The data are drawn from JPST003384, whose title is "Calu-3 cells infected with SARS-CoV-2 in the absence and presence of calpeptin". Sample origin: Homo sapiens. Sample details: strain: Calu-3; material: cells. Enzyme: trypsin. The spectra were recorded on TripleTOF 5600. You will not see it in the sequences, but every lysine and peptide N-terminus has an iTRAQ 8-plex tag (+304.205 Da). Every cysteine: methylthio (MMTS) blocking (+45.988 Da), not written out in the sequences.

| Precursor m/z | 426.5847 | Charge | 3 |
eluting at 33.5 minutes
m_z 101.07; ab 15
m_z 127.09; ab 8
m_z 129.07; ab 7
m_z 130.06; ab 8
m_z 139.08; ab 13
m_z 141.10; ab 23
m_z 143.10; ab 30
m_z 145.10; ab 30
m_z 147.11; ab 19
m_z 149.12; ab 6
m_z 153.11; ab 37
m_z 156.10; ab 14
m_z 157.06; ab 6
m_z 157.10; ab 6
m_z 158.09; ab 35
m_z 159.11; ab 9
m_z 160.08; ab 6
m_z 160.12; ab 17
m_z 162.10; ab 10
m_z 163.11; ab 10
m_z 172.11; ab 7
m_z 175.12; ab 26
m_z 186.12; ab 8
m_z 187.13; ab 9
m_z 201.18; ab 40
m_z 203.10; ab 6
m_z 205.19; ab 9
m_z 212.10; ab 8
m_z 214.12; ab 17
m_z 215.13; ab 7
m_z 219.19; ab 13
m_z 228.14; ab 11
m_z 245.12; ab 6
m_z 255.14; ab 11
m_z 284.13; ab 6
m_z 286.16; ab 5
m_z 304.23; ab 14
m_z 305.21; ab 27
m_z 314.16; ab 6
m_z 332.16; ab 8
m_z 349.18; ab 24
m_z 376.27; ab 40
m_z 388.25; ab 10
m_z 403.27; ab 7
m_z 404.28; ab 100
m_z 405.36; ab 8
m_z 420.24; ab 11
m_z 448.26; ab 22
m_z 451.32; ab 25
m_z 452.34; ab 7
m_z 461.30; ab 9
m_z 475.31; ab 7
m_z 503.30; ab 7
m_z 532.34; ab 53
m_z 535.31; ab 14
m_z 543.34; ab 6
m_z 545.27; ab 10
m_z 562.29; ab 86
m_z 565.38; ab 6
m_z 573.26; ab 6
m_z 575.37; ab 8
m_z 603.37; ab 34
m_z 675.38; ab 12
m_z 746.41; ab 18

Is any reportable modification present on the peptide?
No, there is none to report.

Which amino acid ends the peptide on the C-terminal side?
Arginine (R)

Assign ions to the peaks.
175.12,y1 +R
349.18,y3 +SS
448.26,y4 +V
562.29,y5 +N
675.38,y6 +I
746.41,y7 +A
404.28,b1 +V
532.34,b2 +Q
603.37,b3 +A
245.12,y2-NH3
332.16,y3-NH3
545.27,y5-NH3
575.37,a3

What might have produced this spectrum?
- VQAINVSSR	high